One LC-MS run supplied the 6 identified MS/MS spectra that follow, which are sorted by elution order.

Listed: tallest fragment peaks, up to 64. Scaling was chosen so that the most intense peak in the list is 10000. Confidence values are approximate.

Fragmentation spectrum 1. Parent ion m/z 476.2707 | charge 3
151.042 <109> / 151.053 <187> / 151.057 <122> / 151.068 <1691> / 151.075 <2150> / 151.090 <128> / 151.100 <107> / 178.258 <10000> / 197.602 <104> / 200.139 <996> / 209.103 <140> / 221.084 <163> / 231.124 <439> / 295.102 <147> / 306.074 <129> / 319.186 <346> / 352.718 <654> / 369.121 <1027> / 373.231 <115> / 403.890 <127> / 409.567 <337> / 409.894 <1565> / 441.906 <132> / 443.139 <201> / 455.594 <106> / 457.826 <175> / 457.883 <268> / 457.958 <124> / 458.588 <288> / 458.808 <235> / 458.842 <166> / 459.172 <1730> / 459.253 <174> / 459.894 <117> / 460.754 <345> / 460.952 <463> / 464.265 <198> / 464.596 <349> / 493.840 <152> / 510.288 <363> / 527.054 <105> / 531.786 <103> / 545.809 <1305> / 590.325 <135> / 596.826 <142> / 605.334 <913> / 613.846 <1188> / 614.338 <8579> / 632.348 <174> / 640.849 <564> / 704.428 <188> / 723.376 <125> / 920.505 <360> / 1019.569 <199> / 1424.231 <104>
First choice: AKHAVSEGTKAVTK
Reliability: secure
Explained peaks: y12^2 at 614.34; y12^3 at 409.89; y11^2 at 545.81; b2 at 200.14; y12-H2O^2 at 605.33; y7^2 at 352.72; b13^2 at 640.85; y10^2 at 510.29; y9 at 920.51; b3-H2O at 319.19; y9^2 at 460.75; y10 at 1019.57; y7 at 704.43; b12^2 at 590.33; b7 at 723.38; b11-H2O^2 at 531.79

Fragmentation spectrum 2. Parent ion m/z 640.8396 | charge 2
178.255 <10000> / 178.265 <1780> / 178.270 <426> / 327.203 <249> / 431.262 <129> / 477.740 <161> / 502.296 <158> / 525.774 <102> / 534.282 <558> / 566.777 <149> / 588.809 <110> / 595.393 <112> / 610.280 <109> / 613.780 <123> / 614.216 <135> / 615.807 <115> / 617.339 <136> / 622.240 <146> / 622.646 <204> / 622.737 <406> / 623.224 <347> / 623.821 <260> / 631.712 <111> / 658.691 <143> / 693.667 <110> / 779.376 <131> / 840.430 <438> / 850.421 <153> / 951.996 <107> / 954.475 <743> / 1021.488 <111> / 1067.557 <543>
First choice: NVINGGSHAGNKL
Reliability: secure
Explained peaks: y10 at 954.48; y11^2 at 534.28; y11 at 1067.56; y9 at 840.43; b3 at 327.20; y10^2 at 477.74; y5 at 502.30; b9 at 850.42; b12-NH3^2 at 566.78; b8 at 779.38; y4 at 431.26; b11 at 1021.49; y11-NH3^2 at 525.77

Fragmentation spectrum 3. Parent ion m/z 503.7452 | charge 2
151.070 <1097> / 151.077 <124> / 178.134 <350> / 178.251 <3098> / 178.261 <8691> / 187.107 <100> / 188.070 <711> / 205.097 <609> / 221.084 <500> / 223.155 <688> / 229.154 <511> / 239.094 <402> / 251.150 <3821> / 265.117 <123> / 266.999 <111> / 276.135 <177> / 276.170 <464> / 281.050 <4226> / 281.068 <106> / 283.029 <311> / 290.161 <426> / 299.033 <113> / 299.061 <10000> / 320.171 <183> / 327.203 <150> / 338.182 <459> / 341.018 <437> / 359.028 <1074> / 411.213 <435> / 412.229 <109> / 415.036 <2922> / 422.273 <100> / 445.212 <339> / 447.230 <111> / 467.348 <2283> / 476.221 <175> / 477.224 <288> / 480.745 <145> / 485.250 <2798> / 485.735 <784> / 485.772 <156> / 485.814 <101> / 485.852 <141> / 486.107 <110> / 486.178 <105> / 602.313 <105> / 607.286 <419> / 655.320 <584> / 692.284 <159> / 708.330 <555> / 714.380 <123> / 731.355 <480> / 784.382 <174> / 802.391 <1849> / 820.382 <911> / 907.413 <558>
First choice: VSKEGTEAW
Reliability: probable
Explained peaks: b8 at 802.39; y7 at 820.38; y1 at 205.10; y8 at 907.41; b7 at 731.36; y2 at 276.14; b8-H2O at 784.38; y6 at 692.28; b6 at 602.31; b2 at 187.11

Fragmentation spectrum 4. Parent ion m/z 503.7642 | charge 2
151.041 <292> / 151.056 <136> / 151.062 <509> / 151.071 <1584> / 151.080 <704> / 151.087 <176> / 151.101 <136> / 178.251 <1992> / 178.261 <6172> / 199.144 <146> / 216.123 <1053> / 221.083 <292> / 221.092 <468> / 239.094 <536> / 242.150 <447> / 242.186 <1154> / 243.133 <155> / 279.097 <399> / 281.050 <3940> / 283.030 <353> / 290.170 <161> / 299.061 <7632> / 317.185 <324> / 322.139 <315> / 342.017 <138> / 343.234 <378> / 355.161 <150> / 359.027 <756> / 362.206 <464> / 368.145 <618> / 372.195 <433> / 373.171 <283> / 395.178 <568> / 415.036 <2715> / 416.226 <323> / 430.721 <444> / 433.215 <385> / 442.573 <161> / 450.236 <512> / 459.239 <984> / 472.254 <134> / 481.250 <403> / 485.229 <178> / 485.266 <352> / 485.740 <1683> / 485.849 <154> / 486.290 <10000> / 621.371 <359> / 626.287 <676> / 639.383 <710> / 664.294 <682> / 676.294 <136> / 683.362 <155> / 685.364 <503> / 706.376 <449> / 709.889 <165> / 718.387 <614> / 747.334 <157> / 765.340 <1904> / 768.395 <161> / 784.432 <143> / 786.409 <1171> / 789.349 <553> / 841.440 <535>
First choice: LKTPAQYDA
Reliability: probable
Explained peaks: y7 at 765.34; b2 at 242.19; b8^2 at 459.24; b6 at 639.38; y6 at 664.29; y3 at 368.15; b8-H2O^2 at 450.24; b3 at 343.23; b6-H2O at 621.37; y7-H2O at 747.33; b7-H2O at 784.43

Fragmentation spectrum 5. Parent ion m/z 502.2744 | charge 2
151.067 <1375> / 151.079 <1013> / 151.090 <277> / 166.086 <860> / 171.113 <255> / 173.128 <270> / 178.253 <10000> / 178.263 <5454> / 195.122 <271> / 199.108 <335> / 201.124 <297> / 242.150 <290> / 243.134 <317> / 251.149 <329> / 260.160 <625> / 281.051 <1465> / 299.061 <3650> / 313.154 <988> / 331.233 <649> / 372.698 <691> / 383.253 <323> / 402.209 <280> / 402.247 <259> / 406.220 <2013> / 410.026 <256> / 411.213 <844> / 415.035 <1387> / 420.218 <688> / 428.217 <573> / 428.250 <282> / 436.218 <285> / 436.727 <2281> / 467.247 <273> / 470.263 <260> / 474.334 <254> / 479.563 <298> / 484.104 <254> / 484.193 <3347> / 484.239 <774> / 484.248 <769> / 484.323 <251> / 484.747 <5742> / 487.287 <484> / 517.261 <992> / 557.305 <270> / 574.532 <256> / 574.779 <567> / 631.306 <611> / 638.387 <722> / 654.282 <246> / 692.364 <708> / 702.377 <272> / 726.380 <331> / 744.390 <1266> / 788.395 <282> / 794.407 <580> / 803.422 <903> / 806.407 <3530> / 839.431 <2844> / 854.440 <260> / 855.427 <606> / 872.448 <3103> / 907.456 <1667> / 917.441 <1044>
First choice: TVTSQNLQL
Reliability: probable
Explained peaks: b8 at 872.45; b7 at 744.39; b5 at 517.26; y7 at 803.42; y2 at 260.16; b6 at 631.31; b8-NH3 at 855.43; y4 at 487.29; b7-H2O at 726.38; y2-NH3 at 243.13; b2 at 201.12; y2-H2O at 242.15; y6 at 702.38; a2 at 173.13; b8-H2O at 854.44; y4-NH3 at 470.26

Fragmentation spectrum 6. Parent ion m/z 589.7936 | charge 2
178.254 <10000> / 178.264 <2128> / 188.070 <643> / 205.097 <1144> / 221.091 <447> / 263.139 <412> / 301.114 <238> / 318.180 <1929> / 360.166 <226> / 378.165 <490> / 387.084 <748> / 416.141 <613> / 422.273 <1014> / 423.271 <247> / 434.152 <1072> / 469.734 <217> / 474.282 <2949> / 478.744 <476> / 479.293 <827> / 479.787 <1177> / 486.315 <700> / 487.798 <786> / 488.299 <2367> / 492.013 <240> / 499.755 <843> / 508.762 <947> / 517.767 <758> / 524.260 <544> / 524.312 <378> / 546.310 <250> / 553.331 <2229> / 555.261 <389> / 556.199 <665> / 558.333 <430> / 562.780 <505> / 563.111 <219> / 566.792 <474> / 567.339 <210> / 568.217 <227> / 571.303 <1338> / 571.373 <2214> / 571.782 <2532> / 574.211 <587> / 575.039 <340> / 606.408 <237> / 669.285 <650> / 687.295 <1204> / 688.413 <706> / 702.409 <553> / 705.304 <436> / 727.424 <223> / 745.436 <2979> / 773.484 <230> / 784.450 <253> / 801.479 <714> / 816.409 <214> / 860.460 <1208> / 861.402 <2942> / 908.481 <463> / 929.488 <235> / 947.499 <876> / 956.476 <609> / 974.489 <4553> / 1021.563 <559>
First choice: SGSSDGTIRLW
Reliability: secure
Explained peaks: b10 at 974.49; y6 at 745.44; y3 at 474.28; b9 at 861.40; y2 at 318.18; y7 at 860.46; b8-H2O at 687.30; y1 at 205.10; b5 at 434.15; y9-H2O^2 at 508.76; y8 at 947.50; y9^2 at 517.77; y5 at 688.41; b5-H2O at 416.14; b10-H2O at 956.48; b7-H2O at 574.21; b10-H2O^2 at 478.74; b8 at 705.30; b4-H2O at 301.11; y8-H2O at 929.49; y6-H2O at 727.42

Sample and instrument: The sample material stems from Homo sapiens. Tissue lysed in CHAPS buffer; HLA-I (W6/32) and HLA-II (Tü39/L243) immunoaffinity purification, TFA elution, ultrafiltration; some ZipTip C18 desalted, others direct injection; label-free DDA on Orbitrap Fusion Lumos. Sample details: material: brain tumor tissue; clinical group: medulloblastoma; extract: HLA class I immunoprecipitation (W6/32). The peptides were analyzed without enzymatic digestion. For these measurements the instrument was Orbitrap Fusion Lumos and fragmentation was done by CID.